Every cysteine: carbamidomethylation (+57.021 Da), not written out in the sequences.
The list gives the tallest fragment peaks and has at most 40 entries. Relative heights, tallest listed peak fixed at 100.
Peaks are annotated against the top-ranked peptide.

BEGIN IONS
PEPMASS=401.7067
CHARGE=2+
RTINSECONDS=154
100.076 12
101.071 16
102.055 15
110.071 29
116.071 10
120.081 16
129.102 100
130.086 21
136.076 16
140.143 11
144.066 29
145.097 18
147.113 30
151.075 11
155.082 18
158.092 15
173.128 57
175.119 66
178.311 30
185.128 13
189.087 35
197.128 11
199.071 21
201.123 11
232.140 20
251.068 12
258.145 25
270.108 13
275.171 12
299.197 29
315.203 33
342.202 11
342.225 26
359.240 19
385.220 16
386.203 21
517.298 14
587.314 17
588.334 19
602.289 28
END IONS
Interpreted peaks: 175.119: y1; 359.240: y3; 158.092: y1-17; 102.055: a1; 101.071: imm Q
Sequence: EQADAIR (prob. 30%)

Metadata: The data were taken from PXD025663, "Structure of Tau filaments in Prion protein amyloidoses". In terms of species, the sample is from Homo sapiens. Sample conditions: material: frontal cortex; clinical group: Alzheimer disease; extract: sarkosyl-insoluble Tau fraction. Digest: trypsin. Instrument: Orbitrap Fusion Lumos, HCD.